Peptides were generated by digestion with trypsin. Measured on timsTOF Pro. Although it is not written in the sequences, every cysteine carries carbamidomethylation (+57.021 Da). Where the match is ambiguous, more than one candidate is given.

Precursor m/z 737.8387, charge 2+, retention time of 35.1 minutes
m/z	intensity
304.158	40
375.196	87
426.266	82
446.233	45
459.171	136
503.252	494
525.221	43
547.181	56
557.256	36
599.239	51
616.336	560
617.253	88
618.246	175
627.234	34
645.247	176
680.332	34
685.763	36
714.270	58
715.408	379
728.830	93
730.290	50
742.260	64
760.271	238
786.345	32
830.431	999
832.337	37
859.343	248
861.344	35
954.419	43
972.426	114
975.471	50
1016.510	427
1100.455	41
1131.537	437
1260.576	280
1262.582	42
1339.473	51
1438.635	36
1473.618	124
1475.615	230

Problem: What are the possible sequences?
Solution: DVEDWDVLGAAER (prob. 0.99)

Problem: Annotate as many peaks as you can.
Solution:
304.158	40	y2
375.196	87	y3
426.266	82	unassigned
446.233	45	y4
459.171	136	b4
503.252	494	y5
525.221	43	unassigned
547.181	56	unassigned
557.256	36	unassigned
599.239	51	unassigned
616.336	560	y6
617.253	88	a5
618.246	175	unassigned
627.234	34	b5-H2O
645.247	176	b5
680.332	34	y12++
685.763	36	unassigned
714.270	58	unassigned
715.408	379	y7
728.830	93	precursor-H2O++
730.290	50	unassigned
742.260	64	b6-H2O
760.271	238	b6
786.345	32	unassigned
830.431	999	y8
832.337	37	unassigned
859.343	248	b7
861.344	35	unassigned
954.419	43	b8-H2O
972.426	114	b8
975.471	50	unassigned
1016.510	427	y9
1100.455	41	unassigned
1131.537	437	y10
1260.576	280	y11
1262.582	42	unassigned
1339.473	51	unassigned
1438.635	36	unassigned
1473.618	124	unassigned
1475.615	230	unassigned

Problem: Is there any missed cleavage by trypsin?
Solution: None were missed.